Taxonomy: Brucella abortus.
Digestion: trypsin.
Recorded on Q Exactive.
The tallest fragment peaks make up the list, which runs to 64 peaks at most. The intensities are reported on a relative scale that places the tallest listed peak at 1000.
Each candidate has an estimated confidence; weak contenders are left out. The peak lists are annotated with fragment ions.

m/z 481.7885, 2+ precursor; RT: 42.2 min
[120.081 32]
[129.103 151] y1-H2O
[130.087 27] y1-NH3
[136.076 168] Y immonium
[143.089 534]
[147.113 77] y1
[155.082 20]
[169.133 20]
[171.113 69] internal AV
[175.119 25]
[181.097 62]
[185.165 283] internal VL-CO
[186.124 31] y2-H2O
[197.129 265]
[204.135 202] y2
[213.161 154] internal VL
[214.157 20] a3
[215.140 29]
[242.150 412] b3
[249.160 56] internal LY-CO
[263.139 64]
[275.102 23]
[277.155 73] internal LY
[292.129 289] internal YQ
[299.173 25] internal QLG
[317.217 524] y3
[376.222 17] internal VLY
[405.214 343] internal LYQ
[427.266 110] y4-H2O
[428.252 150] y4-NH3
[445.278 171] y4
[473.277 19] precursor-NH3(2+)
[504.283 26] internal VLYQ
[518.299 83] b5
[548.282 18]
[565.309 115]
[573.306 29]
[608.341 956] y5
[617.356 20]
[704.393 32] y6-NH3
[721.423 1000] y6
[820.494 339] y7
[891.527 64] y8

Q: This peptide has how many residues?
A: 9 residues in total.

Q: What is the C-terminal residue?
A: Lysine, i.e. K.

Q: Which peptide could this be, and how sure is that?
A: AAVLYQLGK
Certainty: 0.99
Other candidates: nothing close

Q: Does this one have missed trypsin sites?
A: Count: 0.

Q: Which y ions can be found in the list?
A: y1, y2, y3, y4, y5, y6, y7 and y8.

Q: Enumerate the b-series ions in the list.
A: b3 and b5.